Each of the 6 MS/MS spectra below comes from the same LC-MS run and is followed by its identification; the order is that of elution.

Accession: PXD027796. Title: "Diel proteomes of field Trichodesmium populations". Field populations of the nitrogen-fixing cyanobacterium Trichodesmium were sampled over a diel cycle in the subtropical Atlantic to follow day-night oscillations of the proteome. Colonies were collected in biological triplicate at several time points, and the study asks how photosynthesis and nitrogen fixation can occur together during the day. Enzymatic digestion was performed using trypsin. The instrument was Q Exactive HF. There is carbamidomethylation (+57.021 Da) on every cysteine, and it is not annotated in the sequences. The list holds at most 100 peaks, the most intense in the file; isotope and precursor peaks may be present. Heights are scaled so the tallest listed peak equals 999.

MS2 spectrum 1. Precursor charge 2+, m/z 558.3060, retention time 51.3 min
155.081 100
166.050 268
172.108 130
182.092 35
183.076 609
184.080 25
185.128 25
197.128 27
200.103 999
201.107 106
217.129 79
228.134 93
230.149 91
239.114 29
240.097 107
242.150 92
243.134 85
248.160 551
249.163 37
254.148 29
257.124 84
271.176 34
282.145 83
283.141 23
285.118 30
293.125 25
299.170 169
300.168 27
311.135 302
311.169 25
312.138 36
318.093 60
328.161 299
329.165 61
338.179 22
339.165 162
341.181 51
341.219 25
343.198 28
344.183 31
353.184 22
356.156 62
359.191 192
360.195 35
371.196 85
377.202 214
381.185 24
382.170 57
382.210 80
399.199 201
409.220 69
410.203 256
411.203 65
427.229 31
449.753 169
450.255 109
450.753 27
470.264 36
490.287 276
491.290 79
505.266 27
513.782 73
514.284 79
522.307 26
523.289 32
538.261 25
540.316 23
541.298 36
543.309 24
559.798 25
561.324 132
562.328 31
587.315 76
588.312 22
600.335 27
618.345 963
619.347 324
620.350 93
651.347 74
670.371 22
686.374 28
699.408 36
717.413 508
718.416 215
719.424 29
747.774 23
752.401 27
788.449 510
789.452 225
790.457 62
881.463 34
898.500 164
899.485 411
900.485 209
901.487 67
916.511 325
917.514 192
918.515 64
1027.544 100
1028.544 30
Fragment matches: 172.108 a2+ | 182.092 b2-H2O+ | 183.076 b2-NH3+ | 184.080 b2-NH3+ iso1 | 185.128 internal AL | 200.103 b2+ | 201.107 b2+ iso1 | 228.134 internal AVG | 230.149 y2-H2O+ | 242.150 internal GAL | 243.134 internal LE | 248.160 y2+ | 249.163 y2+ iso1 | 257.124 internal QQ | 299.170 internal QAV | 300.168 a3+ | 311.135 b3-NH3+ | 312.138 b3-NH3+ iso1 | 328.161 b3+ | 329.165 b3+ iso1 | 341.219 internal VGAL | 344.183 internal LET | 359.191 y3-H2O+ | 360.195 y3-H2O+ iso1 | 377.202 y3+ | 381.185 b4-H2O+ | 382.170 b4-NH3+ | 399.199 b4+ | 427.229 internal QQAV | 449.753 y9-H2O++ | 450.255 y9-H2O++ iso1 | 450.753 y9-H2O++ iso2 | 490.287 y4+ | 491.290 y4+ iso1 | 513.782 y10-H2O++ | 514.284 y10-H2O++ iso1 | 538.261 b6-NH3+ | 543.309 y5-H2O+ | 561.324 y5+ | 562.328 y5+ iso1 | 600.335 y6-H2O+ | 618.345 y6+ | 619.347 y6+ iso1 | 620.350 y6+ iso2 | 699.408 y7-H2O+ | 717.413 y7+ | 718.416 y7+ iso1 | 719.424 y7+ iso2 | 788.449 y8+ | 789.452 y8+ iso1 | 790.457 y8+ iso2 | 898.500 y9-H2O+ | 899.485 y9-NH3+ | 900.485 y9-NH3+ iso1 | 901.487 y9-NH3+ iso2 | 916.511 y9+ | 917.514 y9+ iso1 | 918.515 y9+ iso2 | 1027.544 y10-NH3+ | 1028.544 y10-NH3+ iso1
Top hit: AQQAVGALETK, firm, 99%
Share of listed intensity explained: 81%

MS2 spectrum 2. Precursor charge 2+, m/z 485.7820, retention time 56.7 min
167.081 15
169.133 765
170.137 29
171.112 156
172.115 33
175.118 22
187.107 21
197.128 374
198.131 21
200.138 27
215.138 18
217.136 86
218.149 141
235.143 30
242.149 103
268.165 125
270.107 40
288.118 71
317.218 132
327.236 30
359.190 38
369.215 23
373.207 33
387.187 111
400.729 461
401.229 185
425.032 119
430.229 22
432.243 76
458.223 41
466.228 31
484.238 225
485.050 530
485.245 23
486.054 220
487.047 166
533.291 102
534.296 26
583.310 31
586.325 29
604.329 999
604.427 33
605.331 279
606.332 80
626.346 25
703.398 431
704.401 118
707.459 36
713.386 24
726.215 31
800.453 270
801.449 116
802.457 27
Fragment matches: 169.133 internal VP-CO | 170.137 internal VP-CO iso1 | 171.112 b2+ | 172.115 b2+ iso1 | 197.128 internal VP | 198.131 internal VP iso1 | 200.138 y2-H2O+ | 218.149 y2+ | 268.165 b3+ | 270.107 internal ATD-H2O | 288.118 internal ATD | 317.218 y3+ | 369.215 internal PVAT | 387.187 internal VATD | 400.729 y8++ | 401.229 y8++ iso1 | 432.243 y4+ | 484.238 internal PVATD | 485.245 internal PVATD iso1 | 533.291 y5+ | 534.296 y5+ iso1 | 583.310 internal PVATDV | 604.329 y6+ | 605.331 y6+ iso1 | 606.332 y6+ iso2 | 703.398 y7+ | 704.401 y7+ iso1 | 800.453 y8+ | 801.449 y8+ iso1 | 802.457 y8+ iso2
Top hit: AVPVATDVAK, firm, 99%
Share of listed intensity explained: 76%

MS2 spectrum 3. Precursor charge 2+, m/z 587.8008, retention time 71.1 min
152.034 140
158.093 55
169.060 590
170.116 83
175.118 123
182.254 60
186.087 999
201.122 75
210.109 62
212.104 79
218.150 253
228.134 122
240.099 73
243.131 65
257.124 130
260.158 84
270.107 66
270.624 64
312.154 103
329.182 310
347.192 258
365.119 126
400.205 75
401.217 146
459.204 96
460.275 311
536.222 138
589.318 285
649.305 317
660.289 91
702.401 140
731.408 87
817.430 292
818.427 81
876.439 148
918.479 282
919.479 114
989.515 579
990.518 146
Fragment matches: 158.093 a2+ | 169.060 b2-NH3+ | 186.087 b2+ | 201.122 y2-NH3+ | 218.150 y2+ | 240.099 b3-NH3+ | 257.124 b3+ | 329.182 y3-H2O+ | 347.192 y3+ | 459.204 internal TDIE | 460.275 y4+ | 702.401 y6+ | 817.430 y7+ | 818.427 y7+ iso1 | 918.479 y8+ | 919.479 y8+ iso1 | 989.515 y9+ | 990.518 y9+ iso1
Top hit: GQATDIEIEAK, firm, 99%
Share of listed intensity explained: 66%

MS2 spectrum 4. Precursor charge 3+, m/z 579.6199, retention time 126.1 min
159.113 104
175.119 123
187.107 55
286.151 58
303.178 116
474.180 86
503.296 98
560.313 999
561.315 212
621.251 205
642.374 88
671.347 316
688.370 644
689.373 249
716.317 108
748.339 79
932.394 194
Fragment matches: 159.113 internal SV-CO | 175.119 y1+ | 187.107 internal SV | 286.151 y2-NH3+ | 303.178 y2+ | 474.180 internal PSSSD | 503.296 y4+ | 560.313 y5+ | 561.315 y5+ iso1 | 621.251 b6+ | 671.347 y6-NH3+ | 688.370 y6+ | 689.373 y6+ iso1 | 716.317 b7-H2O+ | 932.394 b9-H2O+
Top hit: FPSSSDLESVQGSIQR, good, 90%
Share of listed intensity explained: 96%

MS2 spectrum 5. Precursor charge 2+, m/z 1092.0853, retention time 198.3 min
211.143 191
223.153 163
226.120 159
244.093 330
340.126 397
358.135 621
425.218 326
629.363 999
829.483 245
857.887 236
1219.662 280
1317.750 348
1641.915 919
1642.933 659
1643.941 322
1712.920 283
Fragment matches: 226.120 internal PQ | 244.093 b2+ | 340.126 b3-H2O+ | 358.135 b3+ | 629.363 y6+ | 829.483 y8+ | 1317.750 y12+ | 1641.915 y15+
Top hit: ENNIAPQVVFEILSPGNTLK, good, 90%
Share of listed intensity explained: 62%

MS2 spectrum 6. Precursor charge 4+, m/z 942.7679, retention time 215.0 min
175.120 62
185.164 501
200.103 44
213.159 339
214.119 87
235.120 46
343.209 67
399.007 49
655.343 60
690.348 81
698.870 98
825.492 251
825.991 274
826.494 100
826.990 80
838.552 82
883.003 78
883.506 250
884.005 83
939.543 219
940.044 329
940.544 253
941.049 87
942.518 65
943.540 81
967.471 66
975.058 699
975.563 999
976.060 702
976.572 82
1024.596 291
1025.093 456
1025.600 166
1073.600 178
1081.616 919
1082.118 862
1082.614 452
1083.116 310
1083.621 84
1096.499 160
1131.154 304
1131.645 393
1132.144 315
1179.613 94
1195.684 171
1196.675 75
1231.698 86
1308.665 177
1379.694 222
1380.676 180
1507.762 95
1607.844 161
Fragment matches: 175.120 y1+ | 185.164 a2+ | 200.103 internal AQ | 213.159 b2+ | 214.119 internal VN | 235.120 internal PH | 343.209 y3+ | 690.348 b14++ | 825.492 y15++ | 825.991 y15++ iso1 | 826.494 y15++ iso2 | 826.990 y15++ iso3 | 838.552 y8+ | 883.003 y16++ | 939.543 y17++ | 940.044 y17++ iso1 | 940.544 y17++ iso2 | 941.049 y17++ iso3 | 975.058 y18++ | 975.563 y18++ iso1 | 976.060 y18++ iso2 | 1024.596 y19++ | 1025.093 y19++ iso1 | 1025.600 y19++ iso2 | 1081.616 y20++ | 1082.118 y20++ iso1 | 1082.614 y20++ iso2 | 1083.116 y20++ iso3 | 1131.154 y21++ | 1179.613 b12+ | 1308.665 b13+ | 1379.694 b14+ | 1507.762 b15+
Top hit: IVMTPHLGASTAEAQVNVAIDVAEQIRDVLLGLPAR, good, 90%
Share of listed intensity explained: 79%